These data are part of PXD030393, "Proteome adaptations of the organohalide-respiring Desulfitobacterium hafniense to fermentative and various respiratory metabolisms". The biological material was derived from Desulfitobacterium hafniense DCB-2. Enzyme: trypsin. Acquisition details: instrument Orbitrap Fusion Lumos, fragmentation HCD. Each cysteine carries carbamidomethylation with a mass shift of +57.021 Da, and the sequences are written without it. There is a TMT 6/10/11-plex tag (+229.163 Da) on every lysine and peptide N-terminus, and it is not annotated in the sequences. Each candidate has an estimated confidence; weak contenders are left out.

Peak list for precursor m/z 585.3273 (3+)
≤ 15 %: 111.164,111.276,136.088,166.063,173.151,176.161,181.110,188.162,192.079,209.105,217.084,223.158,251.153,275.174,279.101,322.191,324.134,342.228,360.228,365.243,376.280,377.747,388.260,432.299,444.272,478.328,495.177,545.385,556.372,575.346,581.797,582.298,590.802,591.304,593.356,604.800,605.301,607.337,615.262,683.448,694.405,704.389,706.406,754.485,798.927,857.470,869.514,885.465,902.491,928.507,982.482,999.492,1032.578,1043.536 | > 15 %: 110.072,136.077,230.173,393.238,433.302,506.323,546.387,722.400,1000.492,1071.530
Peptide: YISEYDAHLGK
Confidence in the match: high, 99%
Modified residues: only the fixed ones; Elemental formula: C75[13C]8H126N16[15N]2O23; Calculated monoisotopic mass: 1752.9452 Da; Stretches of unproven order: none
Explained peaks:
mz,ion
376.28,y1
433.30,y2
546.39,y3
683.45,y4
342.23,y4++
754.49,y5
377.75,y5++
869.51,y6
1032.58,y7
393.24,b1
506.32,b2
593.36,b3
722.40,b4
885.47,b5
1000.49,b6
1071.53,b7
604.80,b8++
575.35,b3-H2O
704.39,b4-H2O
982.48,b6-H2O
365.24,a1
478.33,a2
694.41,a4
857.47,a5
1043.54,a7
181.11,internal-AH-CO
209.11,internal-AH
217.08,internal-SE
223.16,internal-HL-CO
251.15,internal-HL
279.10,internal-YD
322.19,internal-AHL
324.13,internal-DAH
495.18,internal-SEYD
110.07,imm(H)
136.08,imm(Y)
230.17,cleaved tag
605.30,b8++ iso1